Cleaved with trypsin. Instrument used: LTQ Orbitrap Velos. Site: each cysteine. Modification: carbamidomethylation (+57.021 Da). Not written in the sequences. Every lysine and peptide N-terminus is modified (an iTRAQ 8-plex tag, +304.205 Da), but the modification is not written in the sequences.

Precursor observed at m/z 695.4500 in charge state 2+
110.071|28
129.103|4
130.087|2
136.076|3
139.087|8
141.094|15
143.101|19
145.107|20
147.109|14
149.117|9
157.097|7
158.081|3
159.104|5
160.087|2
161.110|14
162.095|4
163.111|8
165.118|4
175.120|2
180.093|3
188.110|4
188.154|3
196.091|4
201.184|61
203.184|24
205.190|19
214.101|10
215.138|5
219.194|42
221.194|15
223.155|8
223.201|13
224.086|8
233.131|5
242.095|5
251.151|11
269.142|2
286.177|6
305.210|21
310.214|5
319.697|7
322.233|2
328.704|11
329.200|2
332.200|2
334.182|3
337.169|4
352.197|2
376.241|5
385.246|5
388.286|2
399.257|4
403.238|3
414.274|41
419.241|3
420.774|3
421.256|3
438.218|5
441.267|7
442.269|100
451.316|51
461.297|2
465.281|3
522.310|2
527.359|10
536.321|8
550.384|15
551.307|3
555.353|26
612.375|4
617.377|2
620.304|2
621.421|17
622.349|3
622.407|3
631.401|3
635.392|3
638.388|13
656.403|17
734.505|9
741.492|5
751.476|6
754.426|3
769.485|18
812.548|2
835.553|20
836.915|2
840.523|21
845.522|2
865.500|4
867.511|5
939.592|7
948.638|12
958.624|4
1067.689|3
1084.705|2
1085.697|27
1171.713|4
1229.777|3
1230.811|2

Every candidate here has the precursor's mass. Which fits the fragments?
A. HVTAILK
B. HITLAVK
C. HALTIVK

Answer: B

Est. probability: 99%
Annotation: {"y1": 451.316, "y2": 550.384, "y3": 621.421, "y4": 734.505, "y5": 835.553, "y6": 948.638, "b1": 442.269, "b2": 555.353, "b3": 656.403, "b4": 769.485, "b4^2": 385.246, "b5": 840.523, "b6": 939.592, "b3-H2O": 638.388, "b4-H2O": 751.476, "b4-H2O^2": 376.241, "b6-H2O^2": 461.297, "a1": 414.274, "a2": 527.359, "a4": 741.492, "int IT": 215.138, "int TLA": 286.177, "int ITLA": 399.257, "Imm-H": 110.071, "cleaved tag": 305.210}